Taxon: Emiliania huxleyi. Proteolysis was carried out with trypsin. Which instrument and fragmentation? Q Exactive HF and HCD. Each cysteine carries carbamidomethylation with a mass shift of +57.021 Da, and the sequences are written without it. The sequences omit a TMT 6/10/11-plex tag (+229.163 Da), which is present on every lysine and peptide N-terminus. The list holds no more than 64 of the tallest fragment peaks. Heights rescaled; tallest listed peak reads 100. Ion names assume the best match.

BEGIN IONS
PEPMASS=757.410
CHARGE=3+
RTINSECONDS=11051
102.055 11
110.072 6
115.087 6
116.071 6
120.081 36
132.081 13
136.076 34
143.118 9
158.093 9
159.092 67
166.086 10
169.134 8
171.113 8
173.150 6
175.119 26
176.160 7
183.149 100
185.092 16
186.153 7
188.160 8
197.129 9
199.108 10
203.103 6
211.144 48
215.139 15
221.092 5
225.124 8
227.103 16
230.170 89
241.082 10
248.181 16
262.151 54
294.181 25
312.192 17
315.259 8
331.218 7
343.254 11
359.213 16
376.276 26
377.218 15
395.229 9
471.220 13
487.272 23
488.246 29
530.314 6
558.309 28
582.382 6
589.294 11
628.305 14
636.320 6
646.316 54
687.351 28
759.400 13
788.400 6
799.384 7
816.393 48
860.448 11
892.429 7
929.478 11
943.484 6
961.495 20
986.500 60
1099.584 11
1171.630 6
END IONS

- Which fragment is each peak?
  y1 at 175.12, y2 at 262.15, y4 at 488.25, y5 at 589.29, y6 at 646.32, y7 at 759.40, y8 at 860.45, y9 at 961.50, y11 at 1171.63, b1 at 359.21, b2 at 487.27, b3 at 558.31, b4 at 687.35, b5 at 816.39, b6 at 929.48, b7 at 986.50, b8 at 1099.58, y1-NH3 at 158.09, y4-NH3 at 471.22, y6-H2O at 628.31, y9-H2O at 943.48, a1 at 331.22, a3 at 530.31, a5 at 788.40, internal-LG-CO at 143.12, internal-LG at 171.11, internal-IP-CO at 183.15, internal-TT-H2O at 185.09, internal-LT-H2O at 197.13, internal-TP at 199.11, internal-TT at 203.10, internal-IP at 211.14, internal-LT at 215.14, internal-PE at 227.10, internal-PLT-H2O at 294.18, internal-PLT at 312.19, imm(E) at 102.06, tag ion at 230.17

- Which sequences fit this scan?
  EQAEELGIPLTTLGTPESR (confidence 99%)

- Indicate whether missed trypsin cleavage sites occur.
  Missed sites: 0.

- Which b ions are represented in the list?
  b1, b2, b3, b4, b5, b6, b7 and b8.

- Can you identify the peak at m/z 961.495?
  mz=961.495; ion=y9; description=the last 9 residues (TTLGTPESR), charge 1+

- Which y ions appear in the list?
  y1, y2, y4, y5, y6, y7, y8, y9 and y11.